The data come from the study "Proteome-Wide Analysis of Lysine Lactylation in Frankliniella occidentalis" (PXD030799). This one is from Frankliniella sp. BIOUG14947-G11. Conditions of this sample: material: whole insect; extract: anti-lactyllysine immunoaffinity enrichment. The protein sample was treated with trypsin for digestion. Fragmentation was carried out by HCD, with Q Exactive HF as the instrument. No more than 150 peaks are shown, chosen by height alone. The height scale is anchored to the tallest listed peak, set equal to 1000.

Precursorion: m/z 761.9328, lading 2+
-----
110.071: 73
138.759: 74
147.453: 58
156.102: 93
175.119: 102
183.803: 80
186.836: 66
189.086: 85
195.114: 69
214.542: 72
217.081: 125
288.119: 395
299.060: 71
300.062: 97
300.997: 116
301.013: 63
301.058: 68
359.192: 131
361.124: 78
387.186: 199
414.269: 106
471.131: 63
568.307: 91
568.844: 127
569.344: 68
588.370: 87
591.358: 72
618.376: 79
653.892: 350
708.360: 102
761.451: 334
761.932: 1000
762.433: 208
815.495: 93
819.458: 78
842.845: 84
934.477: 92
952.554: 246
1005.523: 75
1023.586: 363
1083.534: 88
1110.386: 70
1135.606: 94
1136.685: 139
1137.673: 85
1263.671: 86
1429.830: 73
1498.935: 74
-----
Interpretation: TDAVIAHVQK(+72.02)QIK
Probability: 0.90
PTMs: lactylation on K10 | Calculated monoisotopic mass: 1521.8515 Da | Source protein: transketolase (LOC113216888, A0A6J1TID0) | Neutral mass: 1521.851 Da
Labelled peaks: Imm-H (110.071), a2+ (189.086), b2+ (217.081), b3+ (288.119), a4+ (359.192), b4+ (387.186), b10++ (568.307), y9++ (568.844), y9++ 13C (569.344), y4+ (588.370), y10++ (618.376), y11++ (653.892), b7+ (708.360), parent++ (761.932), parent++ 13C (762.433), y6+ (815.495), y7+ (952.554), y8+ (1023.586), b10+ (1135.606), y9+ (1136.685), b11+ (1263.671)